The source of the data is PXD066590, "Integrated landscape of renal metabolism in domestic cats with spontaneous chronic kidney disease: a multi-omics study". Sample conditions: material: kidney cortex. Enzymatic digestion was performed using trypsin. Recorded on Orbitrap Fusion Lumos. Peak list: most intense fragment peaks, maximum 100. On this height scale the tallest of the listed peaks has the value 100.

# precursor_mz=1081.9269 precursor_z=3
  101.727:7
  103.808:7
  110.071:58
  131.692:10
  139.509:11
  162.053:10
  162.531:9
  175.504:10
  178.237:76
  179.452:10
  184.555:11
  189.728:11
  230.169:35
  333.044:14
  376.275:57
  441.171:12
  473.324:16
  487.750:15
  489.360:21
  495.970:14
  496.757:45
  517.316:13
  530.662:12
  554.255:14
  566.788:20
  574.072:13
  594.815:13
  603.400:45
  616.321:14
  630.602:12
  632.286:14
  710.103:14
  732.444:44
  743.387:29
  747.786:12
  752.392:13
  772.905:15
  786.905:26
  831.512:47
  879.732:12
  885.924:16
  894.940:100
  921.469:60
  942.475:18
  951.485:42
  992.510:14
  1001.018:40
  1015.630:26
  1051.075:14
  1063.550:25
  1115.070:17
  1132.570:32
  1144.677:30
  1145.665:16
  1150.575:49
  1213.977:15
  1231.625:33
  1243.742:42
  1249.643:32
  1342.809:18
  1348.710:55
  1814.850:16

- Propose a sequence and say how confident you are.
    (tmt)-SISTSTDAASVVHSTDLVVEAIVENLK(tmt)	99%

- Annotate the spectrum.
  y(1) 376.28
y(2) 489.36
y(3) 603.40
y(4) 732.44
y(5) 831.51
y(7) 1015.63
y(8) 1144.68
y(9) 1243.74
y(10) 1342.81
b(3) 517.32
b(7) 921.47
b(8) 992.51
b(9) 1063.55
b(10) 1150.58
b(11) 1249.64
b(12) 1348.71
b(13)++ 743.39
b(14)++ 786.91
b(16)++ 894.94
b(17)++ 951.49
b(18)++ 1001.02
b(20)++ 1115.07
b(10)-H2O 1132.57
b(11)-H2O 1231.63
b(17)-H2O++ 942.48
int HSTD 441.17
Imm-H 110.07
whole tag 230.17

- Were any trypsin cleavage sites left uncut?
  Count: 0.